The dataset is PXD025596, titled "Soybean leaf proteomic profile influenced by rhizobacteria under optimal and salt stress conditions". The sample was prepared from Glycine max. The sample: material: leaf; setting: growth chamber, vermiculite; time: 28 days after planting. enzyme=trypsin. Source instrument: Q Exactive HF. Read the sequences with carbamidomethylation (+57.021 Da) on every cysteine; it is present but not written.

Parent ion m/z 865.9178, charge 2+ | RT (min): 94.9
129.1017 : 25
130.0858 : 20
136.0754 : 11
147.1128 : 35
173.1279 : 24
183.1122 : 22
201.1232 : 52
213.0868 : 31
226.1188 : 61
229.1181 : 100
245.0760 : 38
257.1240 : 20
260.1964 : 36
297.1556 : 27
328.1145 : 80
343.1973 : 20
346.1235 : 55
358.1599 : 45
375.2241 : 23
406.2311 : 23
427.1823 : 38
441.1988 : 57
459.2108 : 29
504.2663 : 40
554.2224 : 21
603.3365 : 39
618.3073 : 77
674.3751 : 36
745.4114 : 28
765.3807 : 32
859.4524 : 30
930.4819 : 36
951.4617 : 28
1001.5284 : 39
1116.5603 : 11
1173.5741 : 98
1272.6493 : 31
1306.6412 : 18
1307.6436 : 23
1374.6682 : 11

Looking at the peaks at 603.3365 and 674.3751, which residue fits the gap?
The difference is 71.0386, which corresponds to alanine (A), residue mass 71.0371.

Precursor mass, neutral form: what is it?
The calculation (m/z − 1.00728) × 2 returns 1729.821 Da.

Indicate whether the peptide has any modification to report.
Nope.

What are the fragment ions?
y1 +K 147.1128
y2 +I 260.1964
y3 +D 375.2241
y4 +E 504.2663
y5 +V 603.3365
y6 +A 674.3751
y7 +A 745.4114
y8 +N 859.4524
y9 +A 930.4819
y10 +A 1001.5284
y11 +D 1116.5603
y12 +G 1173.5741
y13 +V 1272.6493
b2 +ID 229.1181
b3 +E 358.1599
b4 +T 459.2108
y1-H2O 129.1017
y1-NH3 130.0858
b4-H2O 441.1988
a2 201.1232
internal DE 245.0760
internal AAN 257.1240
internal DET-H2O 328.1145
internal DET 346.1235

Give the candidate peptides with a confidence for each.
IDETVGDAANAAVEDIK
How sure: confident, 99%

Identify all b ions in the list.
b2, b3 and b4.